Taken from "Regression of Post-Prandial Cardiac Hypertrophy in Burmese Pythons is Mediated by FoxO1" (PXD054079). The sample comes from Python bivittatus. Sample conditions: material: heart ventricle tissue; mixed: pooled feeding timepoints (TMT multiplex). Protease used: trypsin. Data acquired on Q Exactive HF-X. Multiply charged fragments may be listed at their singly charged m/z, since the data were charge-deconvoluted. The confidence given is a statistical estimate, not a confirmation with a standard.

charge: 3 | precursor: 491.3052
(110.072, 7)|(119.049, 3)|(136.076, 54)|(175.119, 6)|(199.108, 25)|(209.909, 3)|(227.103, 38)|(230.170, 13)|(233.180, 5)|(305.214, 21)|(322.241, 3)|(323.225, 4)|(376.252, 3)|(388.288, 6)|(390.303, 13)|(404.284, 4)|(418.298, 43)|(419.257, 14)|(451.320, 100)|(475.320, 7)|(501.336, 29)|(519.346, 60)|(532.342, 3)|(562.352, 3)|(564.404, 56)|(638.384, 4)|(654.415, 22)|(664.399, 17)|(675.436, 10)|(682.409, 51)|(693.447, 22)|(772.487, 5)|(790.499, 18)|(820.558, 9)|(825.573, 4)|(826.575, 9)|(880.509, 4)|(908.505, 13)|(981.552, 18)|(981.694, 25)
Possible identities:
- (tmtpro)-ITYPEIK(tmtpro) - confident
PTMs: a TMTpro tag on the N-terminus and a TMTpro tag on K7
Chemical formula: C57[13C]14H116N10[15N]4O18
Calculated mass: 1470.8943 Da
Error: -0.4 ppm
Backbone bonds with an ion: 6 of 6
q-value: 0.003
Taxon: Python bivittatus
Measured neutral mass: 1470.894 Da
Order taken from the database: none
Assignments:
- 136.076: imm(Y)
- 199.108: int. PE-CO
- 227.103: int. PE
- 305.214: intact tag
- 390.303: a(1)+
- 418.298: b(1)+
- 451.320: y(1)+
- 501.336: b(2)-H2O+
- 519.346: b(2)+
- 564.404: y(2)+
- 654.415: a(3)+
- 664.399: b(3)-H2O+
- 675.436: y(3)-H2O+
- 682.409: b(3)+
- 693.447: y(3)+
- 772.487: y(4)-H2O+
- 790.499: y(4)+
- 880.509: a(5)+
- 908.505: b(5)+